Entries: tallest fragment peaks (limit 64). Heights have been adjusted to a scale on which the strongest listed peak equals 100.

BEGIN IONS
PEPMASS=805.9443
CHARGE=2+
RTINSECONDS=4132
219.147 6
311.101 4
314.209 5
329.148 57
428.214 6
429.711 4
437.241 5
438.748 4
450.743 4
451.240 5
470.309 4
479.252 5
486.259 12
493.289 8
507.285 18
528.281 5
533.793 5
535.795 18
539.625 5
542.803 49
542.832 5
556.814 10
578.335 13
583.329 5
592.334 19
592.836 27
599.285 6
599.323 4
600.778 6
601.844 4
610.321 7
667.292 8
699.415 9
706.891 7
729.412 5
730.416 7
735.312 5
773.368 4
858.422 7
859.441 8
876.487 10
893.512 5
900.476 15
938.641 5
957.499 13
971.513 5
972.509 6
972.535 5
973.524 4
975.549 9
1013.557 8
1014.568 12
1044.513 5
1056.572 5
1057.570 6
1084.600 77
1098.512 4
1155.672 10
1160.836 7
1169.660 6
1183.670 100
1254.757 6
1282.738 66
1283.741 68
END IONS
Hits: {"IISSDRDLLAVVFY": "85%"}
Mods: none
Formula: C75H119N17O22
Calculated mass: 1609.8716 Da
Precursor error: +1.5 ppm
Bond coverage: 6 of 13
From protein: X-ray repair cross-complementing protein 6 (XRCC6, P12956)
Protein positions: 75-88
Species: Homo sapiens
Termini: one end was not made by the enzyme
Residues whose order the peaks leave open: I1-S3, S4-L8, F13-Y14
Ions assigned: {"b(3)": 314.209, "y(2)": 329.148, "y(3)": 428.214, "b(8)++": 450.743, "b(9)++": 507.285, "b(10)-H2O++": 533.793, "b(10)++": 542.803, "b(11)-H2O++": 583.329, "b(11)++": 592.334, "b(11)++ isotope": 592.836, "b(13)-NH3++": 706.891, "b(8)": 900.476, "b(9)": 1013.557, "b(10)": 1084.600, "a(11)": 1155.672, "b(11)": 1183.670, "b(12)": 1282.738, "b(12) isotope": 1283.741}

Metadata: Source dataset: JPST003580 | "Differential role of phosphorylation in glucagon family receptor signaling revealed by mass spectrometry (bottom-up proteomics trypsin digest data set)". This sample is of Homo sapiens origin. The study asks which C-terminal tail residues of glucagon-family class B1 GPCRs (GCGR, GIPR, GLP-1R) become phosphorylated after agonist stimulation. In this bottom-up dataset, HEK293-derived cells transiently expressing FLAG-tagged GCGR or GIPR were stimulated for 10 min with 1 µM native peptide agonist or DMSO vehicle. In a further GCGR experiment, cells were treated with a biotinylated agonist or antagonist and the receptor was enriched on streptavidin. Receptors were immunoprecipitated or enriched and digested with trypsin for phosphopeptide quantification. The digestion used trypsin.